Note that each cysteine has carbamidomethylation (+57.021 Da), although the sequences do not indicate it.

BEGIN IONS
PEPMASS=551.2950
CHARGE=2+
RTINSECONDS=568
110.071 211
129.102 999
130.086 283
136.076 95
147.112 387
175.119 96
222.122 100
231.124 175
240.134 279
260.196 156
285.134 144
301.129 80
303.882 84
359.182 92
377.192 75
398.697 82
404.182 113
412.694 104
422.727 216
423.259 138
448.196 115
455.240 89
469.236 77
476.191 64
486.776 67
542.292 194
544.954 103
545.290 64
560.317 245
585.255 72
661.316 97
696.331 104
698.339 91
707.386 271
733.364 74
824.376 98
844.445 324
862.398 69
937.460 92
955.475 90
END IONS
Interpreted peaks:
147.112: y1 +K
260.196: y2 +L
423.259: y3 +Y
560.317: y4 +H
707.386: y5 +F
844.445: y6 +H
422.727: y6++
486.776: y7++ +K
955.475: b7
129.102: y1-H2O
130.086: y1-NH3
240.134: b2-H2O
377.192: b3-H2O
661.316: b5-H2O
824.376: b6-H2O
412.694: b6-H2O++
937.460: b7-H2O
469.236: b7-H2O++
542.292: p-H2O++
285.134: HF internal
301.129: HY internal
448.196: FHY internal
585.255: HFHY internal
110.071: immonium H
136.076: immonium Y
Top hit: EKHFHYLK
Confidence: high
Mods: none
Molecular formula: C53H76N14O12
Error: -1.1 ppm
Matched intensity: 78%
Cleavages seen: 7 of 7
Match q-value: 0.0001
Protein match: Protein farnesyltransferase subunit beta (FNTB, P49356)
Residues: 76-83
Species: Homo sapiens
Precursor neutral mass: 1100.575 Da

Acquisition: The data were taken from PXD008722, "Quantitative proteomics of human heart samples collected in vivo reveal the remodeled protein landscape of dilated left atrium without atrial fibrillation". The biological source of the sample is Homo sapiens. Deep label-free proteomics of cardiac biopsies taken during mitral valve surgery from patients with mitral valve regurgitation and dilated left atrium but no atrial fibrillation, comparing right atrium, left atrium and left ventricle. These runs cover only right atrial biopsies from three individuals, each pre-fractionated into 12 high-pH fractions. Experimental condition: material: right atrium biopsy; clinical group: mitral valve regurgitation; fraction: 12. Digestion was done with trypsin. Setup: Q Exactive, HCD.